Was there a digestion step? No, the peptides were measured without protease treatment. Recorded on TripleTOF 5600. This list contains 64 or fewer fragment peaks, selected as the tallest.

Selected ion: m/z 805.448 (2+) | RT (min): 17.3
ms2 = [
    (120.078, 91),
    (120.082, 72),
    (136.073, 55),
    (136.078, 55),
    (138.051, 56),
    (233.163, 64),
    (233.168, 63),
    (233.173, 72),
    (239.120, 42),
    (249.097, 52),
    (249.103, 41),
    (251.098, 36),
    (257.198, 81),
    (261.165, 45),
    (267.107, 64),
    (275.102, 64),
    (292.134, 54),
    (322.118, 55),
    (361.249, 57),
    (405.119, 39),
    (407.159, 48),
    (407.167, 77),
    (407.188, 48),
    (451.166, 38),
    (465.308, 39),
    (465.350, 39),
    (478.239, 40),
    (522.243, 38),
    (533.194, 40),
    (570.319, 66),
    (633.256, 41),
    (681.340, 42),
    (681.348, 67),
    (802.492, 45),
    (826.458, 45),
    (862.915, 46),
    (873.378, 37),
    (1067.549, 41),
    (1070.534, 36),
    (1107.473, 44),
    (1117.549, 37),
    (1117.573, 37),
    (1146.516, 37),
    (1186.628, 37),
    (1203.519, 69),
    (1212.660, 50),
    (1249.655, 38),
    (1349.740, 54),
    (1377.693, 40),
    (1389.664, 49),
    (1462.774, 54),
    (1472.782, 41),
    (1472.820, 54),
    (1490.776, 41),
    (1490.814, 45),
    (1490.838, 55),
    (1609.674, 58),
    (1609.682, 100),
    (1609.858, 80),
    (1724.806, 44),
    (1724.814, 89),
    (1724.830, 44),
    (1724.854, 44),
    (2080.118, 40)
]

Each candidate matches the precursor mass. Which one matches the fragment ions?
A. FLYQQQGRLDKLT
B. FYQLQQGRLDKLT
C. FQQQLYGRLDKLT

Choice A, FLYQQQGRLDKLT. Matched fragment ions of the b and y series: 9 for A, 6 for B and 6 for C.

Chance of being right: 0.99
Assignments:
m/z 120.082: immonium F
m/z 136.078: immonium Y
m/z 233.163: a2
m/z 261.165: b2
m/z 361.249: y3
m/z 802.492: y7
m/z 1117.573: b9-NH3
m/z 1186.628: y10
m/z 1249.655: b10
m/z 1349.740: y11
m/z 1377.693: b11
m/z 1462.774: y12
m/z 1472.782: b12-H2O
m/z 1490.814: b12